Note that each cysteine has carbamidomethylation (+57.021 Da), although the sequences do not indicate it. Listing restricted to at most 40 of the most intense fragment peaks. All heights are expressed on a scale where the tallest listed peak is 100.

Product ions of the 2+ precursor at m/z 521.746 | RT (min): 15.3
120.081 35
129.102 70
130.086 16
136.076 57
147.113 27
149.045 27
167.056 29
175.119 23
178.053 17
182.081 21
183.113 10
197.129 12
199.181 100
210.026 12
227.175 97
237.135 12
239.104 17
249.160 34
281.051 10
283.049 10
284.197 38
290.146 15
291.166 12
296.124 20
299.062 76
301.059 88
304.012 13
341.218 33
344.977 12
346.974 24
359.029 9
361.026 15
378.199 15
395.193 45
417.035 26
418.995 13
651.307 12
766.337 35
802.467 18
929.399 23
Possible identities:
#1 IYDSWSSGK (0.95)
Modifications: none
Chemical formula: C47H67N11O16
Monoisotopic mass: 1041.4767 Da
Matched intensity: 25%
Backbone bonds with an ion: 6 of 8
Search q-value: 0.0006
Protein match: Ketimine reductase mu-crystallin (CRYM, Q14894)
Protein positions: 306-314
Order not fixed by the main ion series: S4-W5, S7-G8
Ion assignments: 129.102 y_1-H2O | 130.086 y_1-NH3 | 136.076 immonium Y | 147.113 y_1 | 249.160 a_2 | 291.166 y_3 | 378.199 y_4 | 651.307 y_6 | 766.337 y_7 | 929.399 y_8

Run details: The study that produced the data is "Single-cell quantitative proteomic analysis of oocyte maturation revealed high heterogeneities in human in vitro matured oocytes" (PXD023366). Organism of origin: Homo sapiens. Single oocytes lysed in RapiGest, reduced with DTT, alkylated with iodoacetamide, digested with trypsin, desalted on StageTips; label-free LC-MS/MS on a Q Exactive HF. Conditions of this sample: material: oocyte (single cell); time: germinal vesicle stage; treatment: none (immature). Digestion protease: trypsin. Mass spectrometer Q Exactive HF, fragmentation HCD.